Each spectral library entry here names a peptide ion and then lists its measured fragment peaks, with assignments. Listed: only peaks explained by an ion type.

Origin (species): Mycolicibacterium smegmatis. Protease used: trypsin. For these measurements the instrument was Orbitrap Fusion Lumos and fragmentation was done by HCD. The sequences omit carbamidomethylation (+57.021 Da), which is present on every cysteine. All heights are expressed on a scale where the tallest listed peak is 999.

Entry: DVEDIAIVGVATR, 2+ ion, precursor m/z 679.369
187.107 <485> (a2)
215.102 <285> (b2)
459.170 <375> (b4)
503.291 <603> (y5)
602.359 <714> (y6)
715.444 <427> (y7)
786.481 <999> (y8)
Chance of being right: 99%

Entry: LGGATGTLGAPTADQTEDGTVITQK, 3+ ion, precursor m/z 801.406
171.112 <107> (b2)
181.096 <70> (internal PT-H2O)
199.107 <82> (internal PT)
228.133 <141> (b3)
230.112 <150> (internal QT)
258.144 <157> (y2-NH3)
271.175 <134> (a4)
275.170 <131> (y2)
299.170 <124> (b4)
376.218 <999> (y3)
382.207 <153> (b5-H2O)
385.170 <382> (internal PTAD)
400.218 <105> (b5)
439.229 <80> (b6-H2O)
489.301 <494> (y4)
513.229 <249> (internal PTADQ)
540.275 <276> (b7-H2O)
558.286 <95> (b7)
588.370 <213> (y5)
653.360 <309> (b8-H2O)
671.370 <130> (b8)
689.417 <108> (y6)
746.438 <467> (y7)
781.418 <684> (b10-H2O)
793.386 <359> (y15-H2O++)
799.428 <363> (b10)
861.465 <613> (y8)
972.495 <118> (y9-H2O)
979.518 <88> (b12-H2O)
990.507 <533> (y9)
1050.554 <77> (b13-H2O)
1068.564 <51> (b13)
1073.544 <50> (y10-H2O)
1091.554 <458> (y10)
1165.585 <22> (b14-H2O)
1183.591 <72> (b14)
1184.585 <80> (b14 iso1)
1201.600 <56> (y11-H2O)
1202.592 <106> (y11-NH3)
1219.613 <66> (y11)
1311.642 <34> (b15)
1316.628 <47> (y12-H2O)
1334.640 <78> (y12)
1388.660 <37> (y13-NH3)
1405.678 <58> (y13)
1506.718 <22> (y14)
1585.763 <45> (y15-H2O)
Chance of being right: 99%